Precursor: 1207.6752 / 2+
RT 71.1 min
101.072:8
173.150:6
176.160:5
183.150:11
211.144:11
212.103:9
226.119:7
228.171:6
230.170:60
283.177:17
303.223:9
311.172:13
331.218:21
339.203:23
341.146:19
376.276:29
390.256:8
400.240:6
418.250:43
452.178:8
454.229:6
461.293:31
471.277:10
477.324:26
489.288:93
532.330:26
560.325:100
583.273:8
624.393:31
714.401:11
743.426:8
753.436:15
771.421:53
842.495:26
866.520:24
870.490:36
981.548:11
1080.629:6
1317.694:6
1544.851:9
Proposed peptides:
- (+229.16)-TSAAPGGVPLQPQDLEFTK(+229.16) - 99%
Mods: a TMT 6/10/11-plex tag on the N-terminus and a TMT 6/10/11-plex tag on K19; Molecular formula: C103[13C]8H178N24[15N]2O33; Monoisotopic mass: 2413.3259 Da; Precursor error: +4.1 ppm; Explained intensity: 95%; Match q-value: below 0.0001; From protein: Cytochrome b-c1 complex subunit 2, mitochondrial (Uqcrc2, Q9DB77); Taxon: Mus musculus; Observed mass: 2413.336 Da
Peak identities: b4 at 560.33 | b3 at 489.29 | intact tag at 230.17 | b7 at 771.42 | b2 at 418.25 | b8 at 870.49 | a3 at 461.29 | y3 at 624.39 | y1 at 376.28 | y2 at 477.32 | a8 at 842.50 | a4 at 532.33 | y5 at 866.52 | internal-PLQ at 339.20 | b1 at 331.22 | internal-PQD at 341.15 | y4 at 753.44 | internal-PGGV at 311.17 | internal-PL at 211.14 | b6 at 714.40 | y6 at 981.55 | internal-PL-CO at 183.15 | b3-H2O at 471.28 | internal-PGG at 212.10 | a1 at 303.22 | y11 at 1544.85 | internal-PQDLE at 583.27 | imm(Q) at 101.07 | a7 at 743.43 | a2 at 390.26 | internal-QP at 226.12 | y9-NH3 at 1317.69 | b2-H2O at 400.24 | internal-PQDL at 454.23 | b10 at 1080.63

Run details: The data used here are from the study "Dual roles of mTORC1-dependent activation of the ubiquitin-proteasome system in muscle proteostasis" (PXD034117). Species sampled: Mus musculus. Digestion was done with trypsin. MS instrument: Q Exactive HF.